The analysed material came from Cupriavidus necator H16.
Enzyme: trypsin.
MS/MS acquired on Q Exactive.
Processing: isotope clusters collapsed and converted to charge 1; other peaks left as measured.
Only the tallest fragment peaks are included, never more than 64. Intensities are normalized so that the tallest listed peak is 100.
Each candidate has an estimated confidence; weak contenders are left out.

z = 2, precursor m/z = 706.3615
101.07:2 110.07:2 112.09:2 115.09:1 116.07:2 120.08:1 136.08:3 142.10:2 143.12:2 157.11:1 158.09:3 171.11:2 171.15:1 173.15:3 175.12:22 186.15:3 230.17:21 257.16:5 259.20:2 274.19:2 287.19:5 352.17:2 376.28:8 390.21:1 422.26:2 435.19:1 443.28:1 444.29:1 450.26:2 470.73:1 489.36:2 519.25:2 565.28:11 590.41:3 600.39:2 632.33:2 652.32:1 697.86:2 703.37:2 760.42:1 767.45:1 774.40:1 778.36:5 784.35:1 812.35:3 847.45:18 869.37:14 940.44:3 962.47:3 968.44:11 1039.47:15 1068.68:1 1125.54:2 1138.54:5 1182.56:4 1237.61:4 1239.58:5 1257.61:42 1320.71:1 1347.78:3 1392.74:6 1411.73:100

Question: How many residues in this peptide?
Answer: Number of residues: 11.

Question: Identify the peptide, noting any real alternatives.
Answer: [+229.1629]-GYDSC[+57.0215]GVAVVR - 99%

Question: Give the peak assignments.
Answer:
112.09,immonium R-NH3
136.08,immonium Y
157.11,y1-H2O
158.09,y1-NH3
175.12,y1
230.17,whole tag
257.16,y2-NH3
259.20,a1
274.19,y2
287.19,b1
422.26,a2
444.29,y4
450.26,b2
565.28,b3
600.39,y6
652.32,b4
760.42,y7
784.35,a5
812.35,b5
847.45,y8
869.37,b6
940.44,a7
962.47,y9
968.44,b7
1039.47,b8
1125.54,y10
1138.54,b9
1237.61,b10
1411.73,parent

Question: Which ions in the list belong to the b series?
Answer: b1, b2, b3, b4, b5, b6, b7, b8, b9 and b10.